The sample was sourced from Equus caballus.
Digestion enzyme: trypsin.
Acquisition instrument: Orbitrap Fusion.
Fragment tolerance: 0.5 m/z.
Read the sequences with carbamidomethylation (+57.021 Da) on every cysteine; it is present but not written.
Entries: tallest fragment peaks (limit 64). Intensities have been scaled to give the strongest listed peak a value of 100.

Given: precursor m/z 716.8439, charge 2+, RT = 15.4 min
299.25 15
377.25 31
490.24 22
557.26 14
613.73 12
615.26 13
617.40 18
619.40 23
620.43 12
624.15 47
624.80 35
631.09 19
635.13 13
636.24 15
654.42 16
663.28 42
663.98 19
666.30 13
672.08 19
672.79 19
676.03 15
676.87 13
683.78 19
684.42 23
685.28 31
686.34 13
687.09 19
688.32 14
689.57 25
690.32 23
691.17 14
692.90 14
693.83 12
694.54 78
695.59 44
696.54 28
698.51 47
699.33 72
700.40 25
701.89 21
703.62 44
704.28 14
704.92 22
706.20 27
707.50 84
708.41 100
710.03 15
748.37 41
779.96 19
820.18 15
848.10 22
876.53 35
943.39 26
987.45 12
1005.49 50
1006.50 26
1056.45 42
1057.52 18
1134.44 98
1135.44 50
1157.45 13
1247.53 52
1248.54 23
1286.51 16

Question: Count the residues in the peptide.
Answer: 12 residues long.

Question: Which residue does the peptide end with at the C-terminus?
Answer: K (lysine).

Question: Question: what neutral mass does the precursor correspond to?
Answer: 1431.673 Da, found by subtracting 1.00728 from the m/z and multiplying the difference by 2.

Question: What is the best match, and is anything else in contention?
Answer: {"GQIEEQEELTEK": 0.99}

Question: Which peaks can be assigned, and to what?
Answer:
ion	m/z
y9	1134.44
precursor-H2O^2	707.50
y10	1247.53
y8	1005.49
y9 13C	1135.44
y10^2	624.15
b9	1056.45
y6	748.37
y7	876.53
b6	685.28
y3	377.25
b8	943.39
y8 13C	1006.50
y5	619.40
y10 13C	1248.54
y4	490.24
b9 13C	1057.52
b11	1286.51
b3	299.25
b5	557.26
b10	1157.45
b6 13C	686.34
y5 13C	620.43
y8-H2O	987.45

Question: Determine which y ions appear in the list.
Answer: y3, y4, y5, y6, y7, y8, y9 and y10.